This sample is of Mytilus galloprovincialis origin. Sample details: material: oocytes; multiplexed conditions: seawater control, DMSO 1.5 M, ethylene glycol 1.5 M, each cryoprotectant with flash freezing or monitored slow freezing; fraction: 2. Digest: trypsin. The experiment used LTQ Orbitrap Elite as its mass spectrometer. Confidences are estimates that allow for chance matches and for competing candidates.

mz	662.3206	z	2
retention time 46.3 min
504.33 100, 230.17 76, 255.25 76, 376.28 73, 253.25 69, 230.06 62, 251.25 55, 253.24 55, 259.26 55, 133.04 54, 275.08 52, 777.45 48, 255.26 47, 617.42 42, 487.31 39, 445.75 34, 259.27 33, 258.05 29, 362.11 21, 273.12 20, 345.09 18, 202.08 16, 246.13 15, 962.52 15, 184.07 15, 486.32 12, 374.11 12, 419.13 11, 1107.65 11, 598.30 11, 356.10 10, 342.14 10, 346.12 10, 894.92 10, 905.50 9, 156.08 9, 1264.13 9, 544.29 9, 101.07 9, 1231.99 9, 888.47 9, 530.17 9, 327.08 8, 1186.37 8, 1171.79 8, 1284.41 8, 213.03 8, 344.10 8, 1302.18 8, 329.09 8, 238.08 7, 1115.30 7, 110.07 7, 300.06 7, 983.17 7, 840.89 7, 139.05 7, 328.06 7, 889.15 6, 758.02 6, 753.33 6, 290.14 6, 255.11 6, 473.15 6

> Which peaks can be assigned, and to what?
376.28: y1 +K[TMT6plex], 504.33: y2 +Q, 617.42: y3 +I, 777.45: y4 +C[Carbamidomethyl], 905.50: y5 +Q, 962.52: y6 +G, 275.08: b2 +C[Carbamidomethyl]N, 362.11: b3 +S, 419.13: b4 +G, 486.32: y2-18, 487.31: y2-17, 888.47: y5-17, 258.05: b2-17, 344.10: b3-18, 345.09: b3-17, 530.17: b5-17, 133.04: a1, 255.11: internal SGQ-18, 273.12: internal SGQ, 346.12: internal GQC[Carbamidomethyl], 101.07: imm(Q), 230.17: cleaved tag

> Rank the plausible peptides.
C[Carbamidomethyl]NSGQC[Carbamidomethyl]IQK[TMT6plex] 0.99

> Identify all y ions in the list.
y1, y2, y3, y4, y5 and y6.

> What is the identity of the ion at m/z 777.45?
The annotation at m/z 777.45 is y4, which stands for the last 4 residues (CIQK), charge 1+.

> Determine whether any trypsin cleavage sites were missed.
No.

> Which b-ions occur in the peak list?
b2, b3 and b4.